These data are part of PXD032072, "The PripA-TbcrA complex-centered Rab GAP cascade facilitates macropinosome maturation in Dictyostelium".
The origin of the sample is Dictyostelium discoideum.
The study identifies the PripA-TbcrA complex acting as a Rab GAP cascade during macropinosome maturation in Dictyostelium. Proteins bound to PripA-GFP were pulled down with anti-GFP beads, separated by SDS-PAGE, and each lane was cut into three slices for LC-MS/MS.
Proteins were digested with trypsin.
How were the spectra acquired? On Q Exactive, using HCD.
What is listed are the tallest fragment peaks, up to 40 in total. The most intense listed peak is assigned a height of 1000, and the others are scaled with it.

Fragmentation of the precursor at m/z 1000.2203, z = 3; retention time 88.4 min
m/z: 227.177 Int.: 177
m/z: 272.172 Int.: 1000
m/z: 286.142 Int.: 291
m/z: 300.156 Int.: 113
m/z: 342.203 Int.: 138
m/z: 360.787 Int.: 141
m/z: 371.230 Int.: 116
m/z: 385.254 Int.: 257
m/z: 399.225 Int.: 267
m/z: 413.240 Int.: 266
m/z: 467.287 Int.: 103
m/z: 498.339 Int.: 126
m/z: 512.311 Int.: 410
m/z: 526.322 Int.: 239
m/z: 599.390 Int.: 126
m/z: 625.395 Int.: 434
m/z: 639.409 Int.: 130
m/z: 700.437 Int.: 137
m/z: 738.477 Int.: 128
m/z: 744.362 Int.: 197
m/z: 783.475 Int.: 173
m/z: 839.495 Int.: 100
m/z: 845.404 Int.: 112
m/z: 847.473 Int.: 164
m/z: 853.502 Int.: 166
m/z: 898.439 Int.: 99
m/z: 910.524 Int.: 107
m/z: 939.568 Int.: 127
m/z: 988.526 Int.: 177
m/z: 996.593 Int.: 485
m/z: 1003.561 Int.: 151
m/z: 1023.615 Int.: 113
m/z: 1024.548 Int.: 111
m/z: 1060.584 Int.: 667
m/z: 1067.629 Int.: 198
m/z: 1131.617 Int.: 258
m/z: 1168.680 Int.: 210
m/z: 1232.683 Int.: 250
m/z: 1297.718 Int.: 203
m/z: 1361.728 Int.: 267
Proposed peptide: VADLLLLDVAPLSM[+15.9949]GLETAGGVM[+15.9949]TTLIPR (50%); VADILLLDVAPLSM[+15.9949]GLETAGGVM[+15.9949]TTLIPR (50%)
Precursor neutral mass: 2997.639 Da
Assignments for the first candidate:
LL internal: 227.177
y2: 272.172
b3: 286.142
ADL internal: 300.156
y6-NH3++: 342.203
a4: 371.230
y3: 385.254
b4: 399.225
ADLL internal: 413.240
y4: 498.339
b5: 512.311
y5: 599.390
b6: 625.395
y6: 700.437
b7: 738.477
y7-CH4SO: 783.475
y7: 847.473
b8: 853.502
y9-CH4SO: 939.568
y19++: 988.526
y10-CH4SO: 996.593
y9: 1003.561
b10: 1023.615
y10: 1060.584
y11-CH4SO: 1067.629
y11: 1131.617
y12: 1232.683
y13-CH4SO: 1297.718
y13: 1361.728